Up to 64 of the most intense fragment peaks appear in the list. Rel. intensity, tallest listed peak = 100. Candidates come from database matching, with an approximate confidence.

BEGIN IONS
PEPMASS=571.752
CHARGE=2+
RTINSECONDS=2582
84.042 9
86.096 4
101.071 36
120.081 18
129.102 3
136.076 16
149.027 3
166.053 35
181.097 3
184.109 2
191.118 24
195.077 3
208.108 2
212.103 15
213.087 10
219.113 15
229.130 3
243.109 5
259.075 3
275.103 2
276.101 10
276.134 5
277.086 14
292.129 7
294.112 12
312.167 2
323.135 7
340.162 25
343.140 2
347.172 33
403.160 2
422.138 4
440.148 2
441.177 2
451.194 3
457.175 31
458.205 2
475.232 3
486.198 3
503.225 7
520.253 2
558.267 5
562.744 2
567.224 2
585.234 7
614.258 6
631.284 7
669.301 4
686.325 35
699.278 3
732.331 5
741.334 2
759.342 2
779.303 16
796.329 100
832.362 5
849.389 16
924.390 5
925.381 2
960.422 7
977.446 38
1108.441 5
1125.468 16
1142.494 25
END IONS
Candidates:
- AFQPNQYQM[Oxidation] (99%)
Calculated monoisotopic mass: 1141.4862 Da | Bond coverage: 7 of 8 | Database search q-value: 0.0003 | Protein: 5'-3' exoribonuclease 2 (XRN2, Q9H0D6)
What each peak is: immonium Q = 101.071 | immonium F = 120.081 | immonium Y = 136.076 | y1 = 166.053 | int PN-CO = 184.109 | a2 = 191.118 | int PN = 212.103 | b2 = 219.113 | int NQ = 243.109 | y2-H2O = 276.101 | int FQ = 276.134 | y2-NH3 = 277.086 | int QY = 292.129 | y2 = 294.112 | int QPN = 340.162 | b3 = 347.172 | y3-NH3 = 440.148 | y3 = 457.175 | int PNQY = 503.225 | b5 = 558.267 | prec-H2O 2+ = 562.744 | y4-H2O = 567.224 | y4 = 585.234 | int PNQYQ = 631.284 | b6-NH3 = 669.301 | b6 = 686.325 | y5 = 699.278 | y6-CH4SO = 732.331 | y6-NH3 = 779.303 | y6 = 796.329 | b7-NH3 = 832.362 | b7 = 849.389 | y7 = 924.390 | b8-NH3 = 960.422 | b8 = 977.446 | prec = 1142.494

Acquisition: Sample from Homo sapiens. The sample: run type: fraction series; strain: SK-N-MC expressing HLA-A*02:01; material: cells; health: Ewing sarcoma; treatment: untreated; extract: HLA class I peptides (bb7.2 immunoprecipitation); fraction: 6. Protease digestion: not performed. Spectra from Orbitrap Fusion.